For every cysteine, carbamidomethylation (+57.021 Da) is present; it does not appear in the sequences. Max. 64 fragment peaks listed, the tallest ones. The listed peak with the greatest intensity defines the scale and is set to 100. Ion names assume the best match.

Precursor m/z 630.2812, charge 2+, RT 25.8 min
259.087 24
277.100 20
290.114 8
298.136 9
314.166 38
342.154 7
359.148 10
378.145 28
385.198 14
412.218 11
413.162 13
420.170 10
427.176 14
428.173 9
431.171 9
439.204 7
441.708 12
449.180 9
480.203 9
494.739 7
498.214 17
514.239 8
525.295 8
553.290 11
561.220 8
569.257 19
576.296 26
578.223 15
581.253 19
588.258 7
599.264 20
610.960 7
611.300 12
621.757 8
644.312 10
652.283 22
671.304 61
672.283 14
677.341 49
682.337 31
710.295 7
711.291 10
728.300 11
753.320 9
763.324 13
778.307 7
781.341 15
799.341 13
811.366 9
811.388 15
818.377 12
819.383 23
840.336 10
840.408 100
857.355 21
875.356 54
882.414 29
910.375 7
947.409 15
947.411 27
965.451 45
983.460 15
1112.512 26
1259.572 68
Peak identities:
y2 +EE 277.100
y3 +T 378.145
y4 +A 449.180
y5 +E 578.223
y7 +AE 778.307
y8 +P 875.356
b3 +ALE 314.166
b4 +A 385.198
b6 +PA 553.290
b7 +E 682.337
b8 +E 811.388
b9 +A 882.414
b10 +T 983.460
b11 +E 1112.512
y2-H2O 259.087
y4-H2O 431.171
y8-H2O 857.355
b10-H2O 965.451
a6 525.295
p-NH3 2+ 621.757
EAP internal 298.136
PAEE internal 427.176
PAEEA internal 498.214
PAEEAT internal 599.264
Peptide: ALEAPAEEATEE
Conf.: 0.99
Elemental formula: C52H82N12O24
Calculated monoisotopic mass: 1258.5565 Da
Bond coverage: 9 of 11
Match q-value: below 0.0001

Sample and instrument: Digested with trypsin.